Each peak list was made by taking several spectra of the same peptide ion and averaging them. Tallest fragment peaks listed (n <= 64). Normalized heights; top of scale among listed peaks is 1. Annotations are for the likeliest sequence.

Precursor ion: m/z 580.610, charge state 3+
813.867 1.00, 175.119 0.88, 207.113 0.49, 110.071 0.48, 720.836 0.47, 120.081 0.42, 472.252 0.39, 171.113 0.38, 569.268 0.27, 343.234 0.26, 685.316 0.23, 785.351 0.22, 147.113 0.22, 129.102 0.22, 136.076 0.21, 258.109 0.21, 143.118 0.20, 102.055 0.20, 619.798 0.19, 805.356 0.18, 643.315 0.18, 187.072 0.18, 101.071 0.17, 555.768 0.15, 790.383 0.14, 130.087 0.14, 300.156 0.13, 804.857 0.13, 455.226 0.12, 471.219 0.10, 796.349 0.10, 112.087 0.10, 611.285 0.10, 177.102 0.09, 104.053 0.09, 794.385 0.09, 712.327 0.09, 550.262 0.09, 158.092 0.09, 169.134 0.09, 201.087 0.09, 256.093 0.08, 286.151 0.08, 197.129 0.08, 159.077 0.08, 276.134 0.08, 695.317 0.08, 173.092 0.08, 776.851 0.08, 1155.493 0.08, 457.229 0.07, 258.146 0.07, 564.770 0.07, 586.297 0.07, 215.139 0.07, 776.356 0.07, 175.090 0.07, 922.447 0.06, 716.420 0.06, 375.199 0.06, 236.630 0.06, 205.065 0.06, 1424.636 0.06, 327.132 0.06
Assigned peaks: [(175.12, "y1"), (555.77, "y10(2+)"), (619.80, "y11(2+)"), (685.32, "y12(2+)"), (720.84, "y13(2+)"), (785.35, "y14(2+)"), (813.87, "y15(2+)"), (171.11, "b2"), (300.16, "b3"), (158.09, "y1-NH3"), (611.29, "y11-NH3(2+)"), (712.33, "y13-NH3(2+)"), (776.36, "y14-H2O(2+)"), (776.85, "y14-NH3(2+)"), (804.86, "y15-H2O(2+)"), (805.36, "y15-NH3(2+)"), (143.12, "a2"), (159.08, "int(GE-CO)"), (173.09, "int(EA-CO)"), (187.07, "int(GE)"), (201.09, "int(EA)"), (258.11, "int(GEA)"), (276.13, "int(QF)"), (375.20, "int(VQF)"), (101.07, "Imm-Q"), (102.06, "Imm-E"), (104.05, "Imm-M"), (112.09, "Imm-R-NH3"), (120.08, "Imm-F")]
Proposed peptide: LGEAMQAVQFGNPAER plus a sodium ion in place of a proton (+21.982 Da), site not determined (strong)
Protein match: Lactaldehyde dehydrogenase (aldA, P25553); Location: 305-320; Protein's organism: Escherichia coli

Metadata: Taxonomy: Escherichia coli. Tandem mass spectra were obtained by HCD.